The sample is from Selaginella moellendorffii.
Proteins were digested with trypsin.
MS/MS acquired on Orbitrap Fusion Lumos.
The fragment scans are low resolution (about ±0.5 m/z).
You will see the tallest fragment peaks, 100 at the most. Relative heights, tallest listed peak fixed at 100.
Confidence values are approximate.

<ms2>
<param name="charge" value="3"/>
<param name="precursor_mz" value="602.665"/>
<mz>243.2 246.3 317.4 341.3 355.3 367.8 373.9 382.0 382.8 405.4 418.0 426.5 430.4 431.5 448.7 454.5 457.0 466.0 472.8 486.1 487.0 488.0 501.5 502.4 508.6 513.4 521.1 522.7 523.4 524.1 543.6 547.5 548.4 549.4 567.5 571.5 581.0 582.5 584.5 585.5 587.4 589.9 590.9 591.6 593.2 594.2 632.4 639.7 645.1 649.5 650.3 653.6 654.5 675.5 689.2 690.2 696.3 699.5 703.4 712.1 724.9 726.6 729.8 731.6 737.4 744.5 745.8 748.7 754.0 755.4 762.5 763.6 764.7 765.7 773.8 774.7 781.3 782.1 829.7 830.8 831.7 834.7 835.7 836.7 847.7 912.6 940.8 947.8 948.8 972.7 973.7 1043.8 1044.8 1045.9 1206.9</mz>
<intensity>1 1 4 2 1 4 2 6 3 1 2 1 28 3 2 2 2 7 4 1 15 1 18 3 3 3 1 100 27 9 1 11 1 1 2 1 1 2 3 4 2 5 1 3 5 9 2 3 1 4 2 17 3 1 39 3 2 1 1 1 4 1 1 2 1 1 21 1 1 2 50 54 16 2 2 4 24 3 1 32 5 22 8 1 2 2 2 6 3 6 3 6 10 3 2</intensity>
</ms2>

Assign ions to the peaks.
* 317.4 = y(3)
* 430.4 = y(4)
* 501.5 = y(5)
* 763.6 = y(7)
* 834.7 = y(8)
* 418.0 = y(8)^2+
* 947.8 = y(9)
* 1044.8 = y(10)
* 649.5 = b(5)
* 762.5 = b(6)
* 972.7 = b(8)
* 487.0 = b(8)^2+
* 1043.8 = b(9)
* 653.6 = b(11)^2+
* 689.2 = b(12)^2+
* 745.8 = b(13)^2+
* 781.3 = b(14)^2+
* 830.8 = b(15)^2+
* 632.4 = b(5)-NH3
* 522.7 = b(9)^2+ or y(10)^2+
* 431.5 = y(4) isotope
* 502.4 = y(5) isotope
* 650.3 = b(5) isotope
* 764.7 = y(7) isotope
* 835.7 = y(8) isotope
* 948.8 = y(9) isotope
* 973.7 = b(8) isotope
* 1045.9 = y(10) isotope

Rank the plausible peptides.
1) FRDDDIPLAYVAIAVK (confident, 99%)

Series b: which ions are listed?
b5, b6, b8, b9, b11, b12, b13, b14 and b15.